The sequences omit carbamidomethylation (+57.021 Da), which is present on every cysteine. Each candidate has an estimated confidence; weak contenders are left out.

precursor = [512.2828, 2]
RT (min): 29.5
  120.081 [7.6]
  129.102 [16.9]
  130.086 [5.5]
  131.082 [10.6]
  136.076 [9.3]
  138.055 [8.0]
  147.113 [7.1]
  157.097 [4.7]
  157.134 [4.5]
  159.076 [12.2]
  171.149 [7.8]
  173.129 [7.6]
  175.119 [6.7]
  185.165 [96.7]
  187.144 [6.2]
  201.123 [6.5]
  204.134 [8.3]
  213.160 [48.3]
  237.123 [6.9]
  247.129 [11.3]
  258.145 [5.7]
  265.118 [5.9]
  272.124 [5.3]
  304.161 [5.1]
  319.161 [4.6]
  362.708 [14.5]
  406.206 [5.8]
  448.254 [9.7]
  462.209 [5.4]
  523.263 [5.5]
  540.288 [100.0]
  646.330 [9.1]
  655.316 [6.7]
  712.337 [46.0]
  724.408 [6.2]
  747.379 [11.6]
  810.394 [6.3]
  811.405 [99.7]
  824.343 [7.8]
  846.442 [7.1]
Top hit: VIVGDPNGPR
Confidence: 0.99
Chemical formula: C44H74N14O14
Calculated monoisotopic mass: 1022.5509 Da
Matched intensity: 67%
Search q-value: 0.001
Precursor neutral mass: 1022.551 Da
Peak annotations:
- y(5), 540.288
- y(8), 811.405
- a(2), 185.165
- b(2), 213.160
- y(7), 712.337
- internal-VG-CO, 129.102
- y(1), 175.119
- y(6), 655.316
- y(8)++, 406.206
- y(5)-NH3, 523.263
- internal-VGD, 272.124
- internal-VG, 157.097

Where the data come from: Sample details: organism: human gut microbiota; material: fecal microbes (stool). The peptides come from proteins digested with trypsin. Acquired on Orbitrap Fusion with HCD.